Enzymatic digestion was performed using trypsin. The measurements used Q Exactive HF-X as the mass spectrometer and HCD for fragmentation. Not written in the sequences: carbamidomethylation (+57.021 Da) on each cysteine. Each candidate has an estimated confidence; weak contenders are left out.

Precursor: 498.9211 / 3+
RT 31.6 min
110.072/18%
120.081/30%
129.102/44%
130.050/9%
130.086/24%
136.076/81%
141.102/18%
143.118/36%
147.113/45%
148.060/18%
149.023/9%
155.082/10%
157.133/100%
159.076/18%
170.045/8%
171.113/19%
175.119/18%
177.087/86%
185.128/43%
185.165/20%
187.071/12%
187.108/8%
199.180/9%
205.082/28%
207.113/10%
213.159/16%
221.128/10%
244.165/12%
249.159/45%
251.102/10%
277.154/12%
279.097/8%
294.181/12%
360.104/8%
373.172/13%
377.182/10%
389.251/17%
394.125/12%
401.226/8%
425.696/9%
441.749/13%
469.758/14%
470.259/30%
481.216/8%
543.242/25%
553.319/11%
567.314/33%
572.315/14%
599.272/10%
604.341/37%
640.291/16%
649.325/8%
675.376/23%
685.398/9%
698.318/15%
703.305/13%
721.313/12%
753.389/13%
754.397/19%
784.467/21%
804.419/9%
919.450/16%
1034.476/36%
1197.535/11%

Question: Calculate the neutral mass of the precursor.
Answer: (m/z − 1.00728) × 3 = 1493.741 Da.

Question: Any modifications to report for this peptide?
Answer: Yes, record a diglycine remnant of ubiquitin on K11.

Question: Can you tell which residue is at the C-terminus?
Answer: Lysine [K].

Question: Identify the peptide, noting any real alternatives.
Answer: ALIYDDEASQK(gg)K (99%)

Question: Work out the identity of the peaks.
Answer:
- 129.102: y1-H2O
- 130.086: y1-NH3
- 136.076: imm. Y
- 147.113: y1
- 157.133: a2
- 185.128: b2
- 360.104: DDE internal
- 389.251: y2
- 394.125: YDD internal
- 599.272: y9^2
- 604.341: y4
- 675.376: y5
- 804.419: y6
- 919.450: y7
- 1034.476: y8
- 1197.535: y9